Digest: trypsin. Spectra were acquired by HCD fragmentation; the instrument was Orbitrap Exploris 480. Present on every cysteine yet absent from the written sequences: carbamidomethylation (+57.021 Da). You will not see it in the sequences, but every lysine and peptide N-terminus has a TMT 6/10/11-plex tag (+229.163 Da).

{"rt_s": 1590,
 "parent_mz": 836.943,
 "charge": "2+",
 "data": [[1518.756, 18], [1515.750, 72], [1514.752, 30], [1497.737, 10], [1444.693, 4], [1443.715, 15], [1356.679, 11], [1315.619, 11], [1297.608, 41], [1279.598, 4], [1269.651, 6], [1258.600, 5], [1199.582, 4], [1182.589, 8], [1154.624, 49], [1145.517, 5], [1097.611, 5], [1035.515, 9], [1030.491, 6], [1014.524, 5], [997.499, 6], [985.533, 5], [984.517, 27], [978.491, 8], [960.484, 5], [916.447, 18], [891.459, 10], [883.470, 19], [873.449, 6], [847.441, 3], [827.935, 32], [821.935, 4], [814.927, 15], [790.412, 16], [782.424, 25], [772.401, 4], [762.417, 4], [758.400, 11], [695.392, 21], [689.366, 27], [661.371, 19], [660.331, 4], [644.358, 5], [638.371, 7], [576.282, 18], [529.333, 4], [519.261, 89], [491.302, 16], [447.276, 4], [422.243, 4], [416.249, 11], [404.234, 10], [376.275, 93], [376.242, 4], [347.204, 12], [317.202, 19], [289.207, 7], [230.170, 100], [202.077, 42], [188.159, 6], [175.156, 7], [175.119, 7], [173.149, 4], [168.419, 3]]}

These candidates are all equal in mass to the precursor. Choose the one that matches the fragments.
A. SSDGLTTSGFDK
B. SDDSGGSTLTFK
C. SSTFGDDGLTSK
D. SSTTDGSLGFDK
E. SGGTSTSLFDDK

Option A: SSDGLTTSGFDK. Matching b and y ions: 22 for A, 4 for B, 6 for C, 12 for D and 6 for E.

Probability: 99%
Ion assignments: 230.170 whole tag, 376.275 y(1), 519.261 b(3), 1154.624 y(9), 1297.608 b(11), 827.935 precursor-18^2, 984.517 y(7), 689.366 b(5), 782.424 y(5), 695.392 y(4), 317.202 b(1), 883.470 y(6), 661.371 a(5), 576.282 b(4), 491.302 y(2), 790.412 b(6), 1356.679 y(11), 891.459 b(7), 404.234 b(2), 1035.515 b(9), 1182.589 b(10), 978.491 b(8), 638.371 y(3), 289.207 a(1), 873.449 b(7)-18, 1269.651 y(10), 1097.611 y(8), 960.484 b(8)-18, 772.401 b(6)-18, 762.417 a(6), 376.242 a(2), 1279.598 b(11)-18